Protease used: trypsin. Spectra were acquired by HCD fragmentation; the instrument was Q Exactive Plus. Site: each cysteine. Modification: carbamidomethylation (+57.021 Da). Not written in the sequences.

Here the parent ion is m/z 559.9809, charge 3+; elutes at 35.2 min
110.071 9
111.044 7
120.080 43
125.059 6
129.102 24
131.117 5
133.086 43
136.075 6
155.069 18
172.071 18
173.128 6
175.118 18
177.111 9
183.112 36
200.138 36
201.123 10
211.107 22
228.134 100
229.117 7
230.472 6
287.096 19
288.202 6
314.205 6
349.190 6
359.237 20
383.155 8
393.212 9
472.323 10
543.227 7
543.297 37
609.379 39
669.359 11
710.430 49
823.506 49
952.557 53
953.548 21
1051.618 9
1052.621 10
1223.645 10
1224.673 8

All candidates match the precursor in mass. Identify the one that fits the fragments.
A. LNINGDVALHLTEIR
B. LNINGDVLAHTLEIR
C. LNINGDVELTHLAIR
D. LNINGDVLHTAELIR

Candidate C: LNINGDVELTHLAIR.

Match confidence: very high
Annotated peaks: 228.134 [b2], 952.557 [y8], 823.506 [y7], 710.430 [y6], 609.379 [y5], 200.138 [a2], 211.107 [b2-NH3], 359.237 [y3], 287.096 [int. NGD], 172.071 [int. NG], 175.118 [y1], 669.359 [y12++], 1052.621 [y9 iso1], 201.123 [int. VE-CO], 472.323 [y4], 110.071 [imm H], 1051.618 [y9], 229.117 [int. VE], 288.202 [y2]